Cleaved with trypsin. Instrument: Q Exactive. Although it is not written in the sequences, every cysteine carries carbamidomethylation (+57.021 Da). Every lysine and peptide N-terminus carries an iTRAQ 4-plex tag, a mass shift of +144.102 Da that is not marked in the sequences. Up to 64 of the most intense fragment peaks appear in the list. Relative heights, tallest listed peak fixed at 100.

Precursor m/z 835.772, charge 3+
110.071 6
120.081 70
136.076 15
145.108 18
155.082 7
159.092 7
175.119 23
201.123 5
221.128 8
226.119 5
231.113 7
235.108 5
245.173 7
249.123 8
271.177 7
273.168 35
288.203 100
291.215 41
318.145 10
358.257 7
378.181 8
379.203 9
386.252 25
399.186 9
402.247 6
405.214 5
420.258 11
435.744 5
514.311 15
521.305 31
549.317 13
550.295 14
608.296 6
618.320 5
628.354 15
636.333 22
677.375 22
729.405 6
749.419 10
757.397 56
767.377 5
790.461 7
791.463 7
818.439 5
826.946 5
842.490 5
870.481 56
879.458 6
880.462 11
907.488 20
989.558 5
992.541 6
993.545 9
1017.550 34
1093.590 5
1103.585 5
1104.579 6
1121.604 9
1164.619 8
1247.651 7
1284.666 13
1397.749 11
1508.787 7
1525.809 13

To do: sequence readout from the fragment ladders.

With a charge of 3+, the precursor at m/z 835.772 amounts to 2504.294 Da as a neutral molecule.

With water plus a proton (19.018) as the starting point, the y ladder from the C-terminus reads:
y1 291.215: +272.197 = K(+144.10)
y2 420.258: +129.043 = E
y3 521.305: +101.047 = T
y4 636.333: +115.028 = D
y5 749.419: +113.086 = L/I
y7 907.488: +158.069 = possibly A + S, or G + T (order not shown)
y9 1093.590: +186.102 = possibly S + V (order not shown)
MH+ minus the last y ion: 1411.71 = unidentified residues

b series from the N-terminal end, starting value H+ (1.007):
b? 273.168: +272.161 = possibly Q, or A + G, after taking off the terminal +144.10 (order not shown)
b? 386.252: +113.084 = L/I
b? 514.311: +128.059 = Q
b? 628.354: +114.043 = N
b? 757.397: +129.043 = E
b? 870.481: +113.084 = L/I
b? 1017.550: +147.069 = F
b? 1164.619: +147.069 = F

The complement of y 1093.590 lies 248.10 from b 1164.619: possibly F + T, or M(+15.99) + T (order not shown)

These singly charged ions give only part of the sequence: [gap 272.161]LQNELFF[gap 248.10][gap 186.102][gap 158.069]LDTEK. Mass does not tell L from I, so L stands for either.

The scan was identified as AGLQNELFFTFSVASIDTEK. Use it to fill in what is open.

- (+144.10)-AG: calculated 272.161, observed 272.161
- TF: calculated 248.116, observed 248.10
- SV: calculated 186.100, observed 186.102
- AS: calculated 158.069, observed 158.069
Calculated mass 2504.304 Da; observed 2504.294 Da.

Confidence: 99%
Peak assignments: Imm-F (120.081), b7 (870.481), b6 (757.397), y1 (291.215), b2 (273.168), b8 (1017.550), y3 (521.305), b3 (386.252), y4 (636.333), y7 (907.488), intact tag (145.108), b4 (514.311), b5 (628.354), y2 (420.258), y5 (749.419), b9 (1164.619), internal FT-CO (221.128), internal FT (249.123), b10-H2O (1247.651), a3 (358.257), internal FT-H2O (231.113), a2 (245.173), y2-H2O (402.247), a6 (729.405), internal SI (201.123), y9 (1093.590), internal FS (235.108), internal FSVA (405.214), a8 (989.558), a7 (842.490), y4-H2O (618.320)